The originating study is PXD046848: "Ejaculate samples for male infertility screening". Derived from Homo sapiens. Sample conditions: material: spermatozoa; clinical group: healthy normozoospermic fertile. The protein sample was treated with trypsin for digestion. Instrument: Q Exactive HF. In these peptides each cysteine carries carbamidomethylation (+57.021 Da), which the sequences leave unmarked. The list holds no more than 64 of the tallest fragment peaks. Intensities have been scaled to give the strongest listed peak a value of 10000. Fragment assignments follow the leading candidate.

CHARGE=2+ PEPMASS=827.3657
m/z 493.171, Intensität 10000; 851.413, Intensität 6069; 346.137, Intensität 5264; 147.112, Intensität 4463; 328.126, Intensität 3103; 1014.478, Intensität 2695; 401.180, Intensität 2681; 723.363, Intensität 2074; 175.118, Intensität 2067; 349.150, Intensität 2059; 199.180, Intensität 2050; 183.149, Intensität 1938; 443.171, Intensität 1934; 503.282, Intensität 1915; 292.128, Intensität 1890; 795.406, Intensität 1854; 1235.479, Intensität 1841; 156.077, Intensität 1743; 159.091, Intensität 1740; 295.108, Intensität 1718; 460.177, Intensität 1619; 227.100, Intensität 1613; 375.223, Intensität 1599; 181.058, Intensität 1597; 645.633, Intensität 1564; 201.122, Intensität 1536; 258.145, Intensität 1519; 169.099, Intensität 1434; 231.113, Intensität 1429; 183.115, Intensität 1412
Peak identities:
147.112 → y1
181.058 → b2-H2O
258.145 → y2-H2O
292.128 → int(YQ)
295.108 → int(FM[+15.9949])
328.126 → b3-H2O
346.137 → b3
349.150 → int(GYQ)
375.223 → y3
493.171 → b4
503.282 → y4
723.363 → y6
851.413 → y8
1014.478 → y9
Match: [-17.0265]-QSFM[+15.9949]FYGAGYQVEK, 0.99
Theoretical neutral mass: 1652.7181 Da | Bonds covered: 8 of 13 | Species: Homo sapiens | Neutral mass: 1652.717 Da | Residues the ladder does not order: Q1-F3, G7-A8, G9-Y10, V12-E13